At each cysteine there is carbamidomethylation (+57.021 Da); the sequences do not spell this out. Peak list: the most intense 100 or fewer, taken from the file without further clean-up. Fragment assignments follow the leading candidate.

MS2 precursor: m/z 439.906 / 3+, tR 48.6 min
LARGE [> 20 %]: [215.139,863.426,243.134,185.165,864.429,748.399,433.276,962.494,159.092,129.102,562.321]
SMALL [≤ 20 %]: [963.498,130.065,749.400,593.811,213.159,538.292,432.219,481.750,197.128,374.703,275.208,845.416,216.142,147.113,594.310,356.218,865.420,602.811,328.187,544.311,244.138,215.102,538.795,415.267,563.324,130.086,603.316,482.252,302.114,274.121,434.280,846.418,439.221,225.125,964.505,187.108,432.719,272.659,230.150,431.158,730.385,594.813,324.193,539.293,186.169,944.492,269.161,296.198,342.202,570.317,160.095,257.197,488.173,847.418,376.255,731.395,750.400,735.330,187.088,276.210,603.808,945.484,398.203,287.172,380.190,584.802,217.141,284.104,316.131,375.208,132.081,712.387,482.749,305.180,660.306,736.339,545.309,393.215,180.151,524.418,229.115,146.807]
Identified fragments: 147.113 is y1 | 275.208 is y2 | 376.255 is y3 | 433.276 is y4 | 217.141 is y4²⁺ | 562.321 is y5 | 748.399 is y6 | 374.703 is y6²⁺ | 863.426 is y7 | 432.219 is y7²⁺ | 962.494 is y8 | 481.750 is y8²⁺ | 538.292 is y9²⁺ | 602.811 is y10²⁺ | 243.134 is b2 | 356.218 is b3 | 570.317 is b5 | 129.102 is y1-H2O | 130.086 is y1-NH3 | 257.197 is y2-H2O | 415.267 is y4-H2O | 544.311 is y5-H2O | 272.659 is y5-H2O²⁺ | 730.385 is y6-H2O | 845.416 is y7-H2O | 944.492 is y8-H2O | 593.811 is y10-H2O²⁺ | 225.125 is b2-H2O | 215.139 is a2 | 185.165 is internal-LV-CO | 187.108 is internal-VD-CO | 213.159 is internal-LV | 215.102 is internal-VD | 230.150 is internal-TK | 269.161 is internal-GTK-H2O | 274.121 is internal-DW-CO | 287.172 is internal-GTK | 302.114 is internal-DW | 316.131 is internal-WE | 324.193 is internal-ELV-H2O | 328.187 is internal-LVD | 342.202 is internal-ELV | 431.158 is internal-DWE | 159.092 is W immonium | 160.095 is W immonium M+1 | 186.169 is internal-LV-CO M+1 | 216.142 is a2 M+1 | 244.138 is b2 M+1 | 276.210 is y2 M+1 | 375.208 is y6²⁺ M+1 | 432.719 is y7²⁺ M+1 | 434.280 is y4 M+1 | 482.252 is y8²⁺ M+1 | 482.749 is y8²⁺ M+2 | 538.795 is y9²⁺ M+1 | 539.293 is y9²⁺ M+2 | 563.324 is y5 M+1 | 594.310 is y10-H2O²⁺ M+1 | 594.813 is y10-H2O²⁺ M+2 | 603.316 is y10²⁺ M+1 | 749.400 is y6 M+1 | 750.400 is y6 M+2 | 846.418 is y7-H2O M+1 | 847.418 is y7-H2O M+2 | 864.429 is y7 M+1 | 963.498 is y8 M+1 | 964.505 is y8 M+2
Top hit: IELVDWEGTKK, probability 0.99
PTMs: none | Backbone bonds with an ion: 10 of 10 | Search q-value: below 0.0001 | Observed mass: 1316.696 Da | Residues whose order the peaks leave open: none

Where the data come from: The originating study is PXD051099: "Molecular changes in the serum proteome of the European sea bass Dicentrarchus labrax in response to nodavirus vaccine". The sample comes from Dicentrarchus labrax. Sample conditions: material: blood serum. Protease for the digest: trypsin. The mass spectrometer was Orbitrap Exploris 480.